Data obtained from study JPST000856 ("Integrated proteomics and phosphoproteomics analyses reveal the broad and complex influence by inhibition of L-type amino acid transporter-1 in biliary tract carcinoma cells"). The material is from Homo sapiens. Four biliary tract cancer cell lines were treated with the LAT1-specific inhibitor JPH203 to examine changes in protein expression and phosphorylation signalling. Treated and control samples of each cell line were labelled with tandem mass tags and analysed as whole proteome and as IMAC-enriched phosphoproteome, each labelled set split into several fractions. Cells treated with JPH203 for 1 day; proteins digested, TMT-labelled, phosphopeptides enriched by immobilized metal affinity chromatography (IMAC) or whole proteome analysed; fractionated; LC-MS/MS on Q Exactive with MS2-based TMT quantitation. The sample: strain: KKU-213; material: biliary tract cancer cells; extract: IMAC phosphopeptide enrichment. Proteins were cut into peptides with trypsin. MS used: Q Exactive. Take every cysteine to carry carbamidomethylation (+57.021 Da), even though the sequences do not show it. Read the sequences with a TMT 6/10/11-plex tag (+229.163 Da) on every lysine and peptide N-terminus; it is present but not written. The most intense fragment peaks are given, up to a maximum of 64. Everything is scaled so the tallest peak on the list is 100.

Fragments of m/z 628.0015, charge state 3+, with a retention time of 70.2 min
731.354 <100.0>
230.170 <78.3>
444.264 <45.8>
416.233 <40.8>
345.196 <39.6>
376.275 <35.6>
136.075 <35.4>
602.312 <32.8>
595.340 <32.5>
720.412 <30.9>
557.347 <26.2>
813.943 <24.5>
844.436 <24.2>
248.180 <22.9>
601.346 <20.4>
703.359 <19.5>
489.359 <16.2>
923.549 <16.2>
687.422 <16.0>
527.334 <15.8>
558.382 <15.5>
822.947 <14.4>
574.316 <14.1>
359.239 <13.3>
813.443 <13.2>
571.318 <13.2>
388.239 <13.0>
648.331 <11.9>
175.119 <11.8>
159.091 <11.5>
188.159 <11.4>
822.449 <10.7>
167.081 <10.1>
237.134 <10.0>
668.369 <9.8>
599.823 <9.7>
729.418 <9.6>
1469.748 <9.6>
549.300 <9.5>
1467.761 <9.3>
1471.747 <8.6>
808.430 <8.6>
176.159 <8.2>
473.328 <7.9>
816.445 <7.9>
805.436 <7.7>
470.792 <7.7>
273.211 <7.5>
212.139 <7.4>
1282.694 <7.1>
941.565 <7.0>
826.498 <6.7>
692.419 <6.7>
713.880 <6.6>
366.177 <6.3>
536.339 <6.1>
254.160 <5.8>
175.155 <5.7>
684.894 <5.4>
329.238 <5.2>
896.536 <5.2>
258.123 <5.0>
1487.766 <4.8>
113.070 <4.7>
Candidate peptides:
* DAWEIPRES(+79.97)IK: 80%
* DAWEIPRES(+79.97)LK: 20%
Explained peaks under the best match:
  376.275 y_1 +K
  489.359 y_2 +I
  345.196 b_1 +D
  416.233 b_2 +A
  602.312 b_3 +W
  731.354 b_4 +E
  844.436 b_5 +I
  549.300 b_7++ +PR
  558.382 y_3-H3PO4
  687.422 y_4-H3PO4
  470.792 y_6-H3PO4++
  527.334 y_7-H3PO4++
  684.894 y_9-H3PO4++
  720.412 y_10-H3PO4++
  648.331 b_9-H3PO4++
  388.239 a_2
  574.316 a_3
  703.359 a_4
  816.445 a_5
  595.340 precursor-H3PO4+++
  254.160 internal-PR
  258.123 internal-AW
  159.091 imm. W
  230.170 intact tag